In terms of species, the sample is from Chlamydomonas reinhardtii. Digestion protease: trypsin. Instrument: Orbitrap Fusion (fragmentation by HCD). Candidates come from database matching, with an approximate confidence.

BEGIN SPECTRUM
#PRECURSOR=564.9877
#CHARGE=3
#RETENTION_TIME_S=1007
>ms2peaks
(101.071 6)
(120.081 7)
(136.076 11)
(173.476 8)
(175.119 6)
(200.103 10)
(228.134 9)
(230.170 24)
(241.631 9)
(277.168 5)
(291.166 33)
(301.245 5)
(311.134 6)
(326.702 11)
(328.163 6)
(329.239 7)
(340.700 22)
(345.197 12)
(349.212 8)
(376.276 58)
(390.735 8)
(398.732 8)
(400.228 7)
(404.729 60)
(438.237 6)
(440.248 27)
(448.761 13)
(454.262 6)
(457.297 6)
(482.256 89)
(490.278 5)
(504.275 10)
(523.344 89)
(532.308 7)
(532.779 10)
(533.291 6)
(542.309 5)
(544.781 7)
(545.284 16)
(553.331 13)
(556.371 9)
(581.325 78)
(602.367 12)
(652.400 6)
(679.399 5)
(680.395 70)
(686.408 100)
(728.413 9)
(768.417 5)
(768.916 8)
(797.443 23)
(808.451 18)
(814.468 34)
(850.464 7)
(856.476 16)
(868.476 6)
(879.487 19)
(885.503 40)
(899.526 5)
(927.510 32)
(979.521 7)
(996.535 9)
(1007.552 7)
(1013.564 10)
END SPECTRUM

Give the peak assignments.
{"y1 +K(tmt)": 376.28, "y2 +F": 523.34, "y3 +Y": 686.41, "y4 +Q": 814.47, "y5 +A": 885.50, "y6 +Q": 1013.56, "b1 +(tmt)-D": 345.20, "b2 +H": 482.26, "b2(2+)": 241.63, "b3 +V": 581.33, "b3(2+)": 291.17, "b4 +V": 680.40, "b4(2+)": 340.70, "b5 +Q": 808.45, "b5(2+)": 404.73, "b6 +A": 879.49, "b6(2+)": 440.25, "b7 +Q": 1007.55, "b7(2+)": 504.28, "y4-NH3": 797.44, "y5-NH3": 868.48, "y6-NH3": 996.54, "a2": 454.26, "a3": 553.33, "a4": 652.40, "int. QA": 200.10, "int. VQ": 228.13, "int. QAQ": 328.16, "immonium Q": 101.07, "immonium F": 120.08, "immonium Y": 136.08, "intact tag": 230.17}

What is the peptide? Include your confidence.
(tmt)-DHVVQAQYFK(tmt), probability 99%

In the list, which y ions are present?
y1, y2, y3, y4, y5 and y6.